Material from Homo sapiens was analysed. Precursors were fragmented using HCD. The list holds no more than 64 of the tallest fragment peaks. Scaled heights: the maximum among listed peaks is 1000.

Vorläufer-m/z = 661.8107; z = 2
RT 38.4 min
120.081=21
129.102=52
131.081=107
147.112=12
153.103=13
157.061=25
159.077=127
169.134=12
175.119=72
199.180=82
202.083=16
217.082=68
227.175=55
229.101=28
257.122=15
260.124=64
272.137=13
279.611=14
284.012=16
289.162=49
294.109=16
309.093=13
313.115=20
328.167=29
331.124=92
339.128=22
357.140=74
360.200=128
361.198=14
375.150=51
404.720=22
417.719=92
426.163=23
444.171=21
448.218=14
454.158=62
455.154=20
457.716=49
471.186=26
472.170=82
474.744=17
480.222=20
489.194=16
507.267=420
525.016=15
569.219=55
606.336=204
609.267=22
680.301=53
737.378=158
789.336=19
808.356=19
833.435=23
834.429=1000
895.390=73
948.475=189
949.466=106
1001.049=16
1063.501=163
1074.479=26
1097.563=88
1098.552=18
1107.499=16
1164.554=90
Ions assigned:
120.081 imm(F)
131.081 a2
159.077 b2
175.119 y1
217.082 TD internal
229.101 PM internal
260.124 b3
272.137 y2-NH3
289.162 y2
313.115 TDN-H2O internal
328.167 PMV internal
331.124 TDN internal
357.140 b4-H2O
360.200 y3
375.150 b4
417.719 y7++
471.186 b5-H2O
472.170 b5-NH3
474.744 y8++
489.194 b5
507.267 y4
569.219 b6-NH3
606.336 y5
737.378 y6
834.429 y7
948.475 y8
1063.501 y9
1164.554 y10
Sequence: SATDNPMVFANR
ID confidence: 99%
Other candidates: none found
Chemical formula: C55H87N17O19S
Calculated monoisotopic mass: 1321.6085 Da
Share of listed intensity explained: 76%
Bonds covered: 10 of 11
Protein match: Histidine ammonia-lyase (HAL, P42357)
Taxon: Homo sapiens
Order not shown by the fragments: S1-A2